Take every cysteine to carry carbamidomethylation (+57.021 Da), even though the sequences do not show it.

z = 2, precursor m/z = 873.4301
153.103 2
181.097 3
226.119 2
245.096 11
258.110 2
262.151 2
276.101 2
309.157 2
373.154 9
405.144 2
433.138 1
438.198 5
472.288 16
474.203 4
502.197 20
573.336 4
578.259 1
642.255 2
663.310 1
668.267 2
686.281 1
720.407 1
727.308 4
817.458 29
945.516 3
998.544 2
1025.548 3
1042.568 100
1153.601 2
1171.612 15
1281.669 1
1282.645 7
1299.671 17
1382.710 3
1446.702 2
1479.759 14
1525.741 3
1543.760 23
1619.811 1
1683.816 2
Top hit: TTPM(ox)QEPQPFTPISR
Certainty: confident, 99%
Chemical formula: C76H120N20O25S
Monoisotopic mass: 1744.8454 Da
Precursor error: +0.1 ppm
Share of listed intensity explained: 93%
Bonds covered: 11 of 14
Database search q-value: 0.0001
From protein: Eukaryotic translation initiation factor 4 gamma 3 isoform X1 (LOC113495640, A0A7E5VPR5)
Location: 900-914
Precursor neutral mass: 1744.846 Da
Order not shown by the fragments: P12-I13, S14-R15
Assigned peaks: 262.151 [y2], 472.288 [y4], 573.336 [y5], 720.407 [y6], 817.458 [y7], 945.516 [y8], 1042.568 [y9], 1171.612 [y10], 1299.671 [y11], 1446.702 [y12], 1543.760 [y13], 1025.548 [y9-NH3], 1153.601 [y10-H2O], 1281.669 [y11-H2O], 1282.645 [y11-NH3], 1382.710 [y12-CH4SO], 1479.759 [y13-CH4SO], 1525.741 [y13-H2O], 686.281 [b6-H2O], 226.119 [internal PQ], 245.096 [internal PM(ox)], 258.110 [internal QE], 276.101 [internal M(ox)Q], 373.154 [internal PM(ox)Q], 405.144 [internal M(ox)QE], 474.203 [internal TPM(ox)Q], 502.197 [internal PM(ox)QE], 727.308 [internal PM(ox)QEPQ]

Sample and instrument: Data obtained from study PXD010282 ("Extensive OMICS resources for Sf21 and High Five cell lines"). Organisms in this study: Spodoptera frugiperda and Trichoplusia ni. Sample conditions: strain: High Five; material: cells; extract: tryptic peptides, high pH reversed-phase prefractionated; method: MaxQuant Andromeda peak list, HCD FTMS. Digest: trypsin. Processing: isotope clusters collapsed and converted to charge 1; other peaks left as measured.